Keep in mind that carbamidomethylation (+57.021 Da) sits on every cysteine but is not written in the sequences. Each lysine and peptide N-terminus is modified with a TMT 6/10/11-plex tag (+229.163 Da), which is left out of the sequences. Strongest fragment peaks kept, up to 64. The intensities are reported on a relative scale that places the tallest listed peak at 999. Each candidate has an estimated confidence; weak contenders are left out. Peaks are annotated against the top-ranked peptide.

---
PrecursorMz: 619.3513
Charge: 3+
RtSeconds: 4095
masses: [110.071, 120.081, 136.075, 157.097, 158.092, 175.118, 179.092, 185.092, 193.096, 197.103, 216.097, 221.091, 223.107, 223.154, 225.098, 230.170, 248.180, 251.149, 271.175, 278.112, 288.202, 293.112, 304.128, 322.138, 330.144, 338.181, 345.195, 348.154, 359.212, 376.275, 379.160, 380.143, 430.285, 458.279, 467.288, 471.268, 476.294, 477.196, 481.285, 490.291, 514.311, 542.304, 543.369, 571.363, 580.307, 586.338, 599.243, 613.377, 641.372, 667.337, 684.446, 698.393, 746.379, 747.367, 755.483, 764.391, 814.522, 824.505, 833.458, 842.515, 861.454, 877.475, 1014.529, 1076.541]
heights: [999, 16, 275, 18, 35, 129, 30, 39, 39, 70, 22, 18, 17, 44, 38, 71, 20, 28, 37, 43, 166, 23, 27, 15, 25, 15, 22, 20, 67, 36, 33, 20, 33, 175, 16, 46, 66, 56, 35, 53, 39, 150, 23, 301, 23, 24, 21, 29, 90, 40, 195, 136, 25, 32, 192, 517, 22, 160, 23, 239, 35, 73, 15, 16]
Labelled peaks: 110.071 immonium H | 136.075 immonium Y | 157.097 PS-CO internal | 158.092 y1-NH3 | 175.118 y1 | 185.092 PS internal | 197.103 SH-CO internal | 223.154 HL-CO internal | 225.098 SH internal | 230.170 intact tag | 251.149 HL internal | 271.175 y2-NH3 | 288.202 y2 | 293.112 YE internal | 330.144 PSY-H2O internal | 338.181 SHL internal | 348.154 PSY internal | 359.212 b1 | 380.143 SYE internal | 430.285 a2 | 458.279 b2 | 477.196 PSYE internal | 481.285 b7-H2O++ | 490.291 b7++ | 543.369 a3 | 571.363 b3 | 580.307 y4 | 667.337 y5 | 684.446 b4 | 746.379 y6-H2O | 747.367 y6-NH3 | 755.483 b5 | 764.391 y6 | 814.522 a6 | 824.505 b6-H2O | 842.515 b6 | 877.475 y7 | 1014.529 y8
Top hit: Q(deam)VLIASHLPSYELR (0.99)
Formula: C82[13C]4H139N20[15N]O24; Precursor error: -4.6 ppm; Bonds covered: 12 of 13; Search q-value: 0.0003; Neutral mass: 1855.032 Da; Stretches of unproven order: Y11-E12

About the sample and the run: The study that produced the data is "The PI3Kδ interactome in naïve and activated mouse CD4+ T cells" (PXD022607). Taxon: Mus musculus. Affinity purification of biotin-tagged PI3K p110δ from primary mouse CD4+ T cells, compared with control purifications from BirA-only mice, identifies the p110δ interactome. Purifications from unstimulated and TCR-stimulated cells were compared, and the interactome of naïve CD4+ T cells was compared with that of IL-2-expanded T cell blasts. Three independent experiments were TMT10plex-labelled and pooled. Sample conditions: material: CD4+ T cell blasts; extract: streptavidin affinity purification; mixed: p110δ-AviTag vs control pull-down, unstimulated vs TCR-stimulated. Protease for the digest: trypsin. Spectra were recorded on Q Exactive Plus using HCD fragmentation.